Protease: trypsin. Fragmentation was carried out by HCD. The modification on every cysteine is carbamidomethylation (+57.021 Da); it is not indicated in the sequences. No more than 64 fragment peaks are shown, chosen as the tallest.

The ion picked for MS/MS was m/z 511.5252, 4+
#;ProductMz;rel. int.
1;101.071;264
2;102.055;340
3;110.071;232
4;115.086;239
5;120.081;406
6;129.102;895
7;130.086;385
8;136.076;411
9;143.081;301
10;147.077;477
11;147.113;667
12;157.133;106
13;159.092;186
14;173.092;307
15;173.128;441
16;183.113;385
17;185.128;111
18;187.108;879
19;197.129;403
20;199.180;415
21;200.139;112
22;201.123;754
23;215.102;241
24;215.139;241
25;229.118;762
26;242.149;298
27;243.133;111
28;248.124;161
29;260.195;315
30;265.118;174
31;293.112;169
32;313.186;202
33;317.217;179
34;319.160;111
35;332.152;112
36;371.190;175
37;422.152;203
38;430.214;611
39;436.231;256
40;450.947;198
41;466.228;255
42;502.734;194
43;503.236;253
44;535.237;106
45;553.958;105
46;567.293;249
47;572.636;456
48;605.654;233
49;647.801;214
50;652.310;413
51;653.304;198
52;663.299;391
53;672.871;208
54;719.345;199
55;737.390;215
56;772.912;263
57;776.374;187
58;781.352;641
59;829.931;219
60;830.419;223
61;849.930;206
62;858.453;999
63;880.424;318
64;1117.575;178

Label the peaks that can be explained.
147.113 y(1), 260.195 y(2), 1117.575 y(9), 672.871 y(11) 2+, 737.390 y(12) 2+, 772.912 y(13) 2+, 829.931 y(14) 2+, 858.453 y(15) 2+, 572.636 y(15) 3+, 605.654 y(16) 3+, 229.118 b(2), 129.102 y(1)-H2O, 130.086 y(1)-NH3, 849.930 y(15)-NH3 2+, 781.352 b(8)-NH3, 201.123 a(2), 102.055 E immonium

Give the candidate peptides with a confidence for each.
1) LDVGNAEVKLEEENRSLK (confidence 0.99)